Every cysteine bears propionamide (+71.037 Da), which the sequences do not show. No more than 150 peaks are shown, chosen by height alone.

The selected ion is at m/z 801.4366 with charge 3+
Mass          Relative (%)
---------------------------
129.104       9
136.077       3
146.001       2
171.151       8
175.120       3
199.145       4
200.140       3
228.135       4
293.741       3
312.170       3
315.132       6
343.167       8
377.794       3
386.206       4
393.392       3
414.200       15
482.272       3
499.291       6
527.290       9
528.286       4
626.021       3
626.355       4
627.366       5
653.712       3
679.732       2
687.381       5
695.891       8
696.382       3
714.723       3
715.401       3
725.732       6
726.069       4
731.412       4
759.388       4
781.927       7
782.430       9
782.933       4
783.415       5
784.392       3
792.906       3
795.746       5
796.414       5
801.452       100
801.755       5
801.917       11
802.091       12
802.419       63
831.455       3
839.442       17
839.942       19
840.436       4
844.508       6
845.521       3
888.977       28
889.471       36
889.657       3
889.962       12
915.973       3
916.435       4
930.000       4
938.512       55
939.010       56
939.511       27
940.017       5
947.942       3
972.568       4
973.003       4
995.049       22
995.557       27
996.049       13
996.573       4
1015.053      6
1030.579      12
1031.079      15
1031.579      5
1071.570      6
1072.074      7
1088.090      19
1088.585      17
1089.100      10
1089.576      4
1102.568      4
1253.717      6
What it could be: {"AGVDAIVVDTAHGHSKGVLETVAR": 0.99}
Mods: none | Mass error: +6.9 ppm | Matched intensity: 54% | Backbone bonds with an ion: 12 of 23 | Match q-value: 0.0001 | From protein: Inosine-5'-monophosphate dehydrogenase (guaB, A0A1M6CIL3) | Protein positions: 241-264 | Precursor neutral mass: 2401.288 Da | Residues the ladder does not order: A1-V3, G13-K16, G17-A23
What each peak is: y1 at 175.120, y8 at 844.508, y12 at 1253.717, y12++ at 627.366, y13++ at 695.891, y14++ at 731.412, y15++ at 781.927, y16++ at 839.442, y17++ at 888.977, y18++ at 938.512, y19++ at 995.049, y20++ at 1030.579, y21++ at 1088.090, y21+++ at 725.732, b3 at 228.135, b4 at 343.167, b5 at 414.200, b6 at 527.290, b7 at 626.355, y13-NH3++ at 687.381, y18-NH3++ at 930.000, a3 at 200.140, a5 at 386.206, a6 at 499.291, p-NH3+++ at 795.746, internal-VV-CO at 171.151, internal-VV at 199.145, y21+++ 13C at 726.069, y15++ 13C at 782.430, y15++ 13C2 at 782.933, y16++ 13C at 839.942, y18++ 13C at 939.010, y18++ 13C2 at 939.511, y18++ 13C3 at 940.017, y19++ 13C at 995.557, y20++ 13C at 1031.079, y20++ 13C2 at 1031.579, y21++ 13C at 1088.585

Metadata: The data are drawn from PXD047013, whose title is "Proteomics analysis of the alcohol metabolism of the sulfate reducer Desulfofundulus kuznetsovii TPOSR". The sample material stems from Desulfofundulus sp. TPOSR. Recorded for this sample: strain: TPOSR (DSM 110707); genome: GCF_011393055.1; material: cells; treatment: lactate (20 mM) as electron donor; time: mid-exponential phase. Digestion protease: trypsin. The spectra come from Orbitrap Exploris 480, and fragmentation was by HCD.